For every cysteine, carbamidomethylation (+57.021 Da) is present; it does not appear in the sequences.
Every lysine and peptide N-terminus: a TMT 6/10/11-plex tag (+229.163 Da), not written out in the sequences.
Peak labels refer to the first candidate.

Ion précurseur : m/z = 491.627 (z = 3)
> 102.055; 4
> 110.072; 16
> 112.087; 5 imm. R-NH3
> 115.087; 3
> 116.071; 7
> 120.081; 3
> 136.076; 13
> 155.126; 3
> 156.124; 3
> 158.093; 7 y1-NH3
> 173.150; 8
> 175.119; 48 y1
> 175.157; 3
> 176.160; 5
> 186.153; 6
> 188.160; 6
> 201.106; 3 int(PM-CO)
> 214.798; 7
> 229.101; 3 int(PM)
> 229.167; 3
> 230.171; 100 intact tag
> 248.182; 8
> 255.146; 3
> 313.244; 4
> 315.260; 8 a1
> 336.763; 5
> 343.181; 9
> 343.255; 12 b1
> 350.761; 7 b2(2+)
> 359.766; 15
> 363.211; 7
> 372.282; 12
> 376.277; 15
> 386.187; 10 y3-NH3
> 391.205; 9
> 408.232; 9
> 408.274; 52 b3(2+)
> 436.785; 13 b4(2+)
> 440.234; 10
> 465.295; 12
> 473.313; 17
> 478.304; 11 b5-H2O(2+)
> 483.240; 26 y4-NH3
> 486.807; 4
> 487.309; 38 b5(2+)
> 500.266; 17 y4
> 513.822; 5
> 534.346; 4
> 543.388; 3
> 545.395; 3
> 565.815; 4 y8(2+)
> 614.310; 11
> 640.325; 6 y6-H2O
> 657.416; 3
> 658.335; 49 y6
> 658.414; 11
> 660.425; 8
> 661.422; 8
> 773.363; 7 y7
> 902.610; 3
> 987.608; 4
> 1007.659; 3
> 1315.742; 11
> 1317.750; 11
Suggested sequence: IKN(deam)GTPPMR, 99%
PTMs: deamidation on N3
Theoretical neutral mass: 1471.8587 Da
Bonds covered: 6 of 8
Source protein: Splicing factor 3B subunit 1 (SF3B1, O75533)
Location: 504-512

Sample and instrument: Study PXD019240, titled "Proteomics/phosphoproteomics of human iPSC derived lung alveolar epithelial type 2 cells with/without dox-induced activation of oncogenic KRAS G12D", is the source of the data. Taxon: Homo sapiens. Recorded for this sample: strain: iPSC line with NKX2-1 GFP and SFTPC tdTomato reporters; material: iPSC-derived alveolar epithelial type 2 cells; genotype: doxycycline-inducible KRAS G12D in AAVS1; extract: whole proteome; tmt mix: doxycycline vs vehicle. Protein digestion was performed with trypsin. Instrument of acquisition: Q Exactive HF-X. Fragments with a clear isotope pattern were recalculated as singly charged ions.